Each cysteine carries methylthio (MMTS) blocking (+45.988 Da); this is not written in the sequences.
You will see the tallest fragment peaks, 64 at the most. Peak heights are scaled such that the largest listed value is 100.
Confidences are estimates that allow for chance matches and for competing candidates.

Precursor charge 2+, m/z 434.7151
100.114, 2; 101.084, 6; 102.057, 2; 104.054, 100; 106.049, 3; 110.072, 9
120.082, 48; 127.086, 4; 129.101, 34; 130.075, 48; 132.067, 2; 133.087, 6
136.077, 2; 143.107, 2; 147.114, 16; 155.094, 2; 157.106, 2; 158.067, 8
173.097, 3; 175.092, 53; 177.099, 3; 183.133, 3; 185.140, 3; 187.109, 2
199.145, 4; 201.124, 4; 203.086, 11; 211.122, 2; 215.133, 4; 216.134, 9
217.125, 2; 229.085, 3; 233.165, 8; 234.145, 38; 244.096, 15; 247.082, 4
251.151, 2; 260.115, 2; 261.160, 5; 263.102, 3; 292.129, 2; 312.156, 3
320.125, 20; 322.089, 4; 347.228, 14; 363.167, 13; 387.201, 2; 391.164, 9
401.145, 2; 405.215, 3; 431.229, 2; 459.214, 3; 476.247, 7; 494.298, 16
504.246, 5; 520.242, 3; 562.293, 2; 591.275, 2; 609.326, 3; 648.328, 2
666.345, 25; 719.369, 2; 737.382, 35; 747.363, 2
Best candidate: MAGDFLSK [very high, 99%]
Modifications: none | Chemical formula: C38H61N9O12S | Calculated monoisotopic mass: 867.4160 Da | Mass error: -0.5 ppm | Backbone bonds with an ion: 7 of 7 | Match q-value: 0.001 | Protein match: Uncharacterized protein (K7VT51) | Species: Solanum tuberosum | Measured neutral mass: 867.416 Da | Order not fixed by the main ion series: none
Ion assignments:
147.114 y(1)
234.145 y(2)
347.228 y(3)
494.298 y(4)
609.326 y(5)
666.345 y(6)
737.382 y(7)
203.086 b(2)
129.101 y(1)-H2O
216.134 y(2)-H2O
648.328 y(6)-H2O
719.369 y(7)-H2O
175.092 a(2)
201.124 int LS
233.165 int FL-CO
261.160 int FL
263.102 int DF
320.125 int GDF
391.164 int AGDF
104.054 imm M
120.082 imm F

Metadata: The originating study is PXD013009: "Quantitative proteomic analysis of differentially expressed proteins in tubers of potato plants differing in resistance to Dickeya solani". Sample species: Solanum tuberosum. The study compares tuber proteomes of potato cultivars and diploid Solanum hybrid clones that are highly resistant or susceptible to the soft-rot bacterium Dickeya solani. Tubers were wounded and inoculated with bacteria, mock-inoculated with water, or left intact, and sampled 8 hours later for label-free proteomics. Conditions of this sample: material: tuber tissue. The proteins underwent trypsin digestion. Acquisition instrument: Q Exactive.